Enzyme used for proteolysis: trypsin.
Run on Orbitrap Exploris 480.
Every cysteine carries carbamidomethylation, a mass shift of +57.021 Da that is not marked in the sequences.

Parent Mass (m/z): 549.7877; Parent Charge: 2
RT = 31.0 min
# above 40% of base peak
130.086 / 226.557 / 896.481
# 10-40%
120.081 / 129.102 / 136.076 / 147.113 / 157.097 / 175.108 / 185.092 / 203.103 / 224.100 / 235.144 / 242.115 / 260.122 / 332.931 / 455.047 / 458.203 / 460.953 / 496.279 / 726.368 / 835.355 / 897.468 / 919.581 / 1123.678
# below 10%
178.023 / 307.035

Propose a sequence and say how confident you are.
TTGITETTFK
Match confidence: 99%
Alternative assignments: none in contention

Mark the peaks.
120.081 → imm F
129.102 → y1-H2O
130.086 → y1-NH3
147.113 → y1
175.108 → a2
185.092 → b2-H2O
203.103 → b2
242.115 → b3-H2O
260.122 → b3
496.279 → y4
726.368 → y6
896.481 → y8

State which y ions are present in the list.
y1, y4, y6 and y8.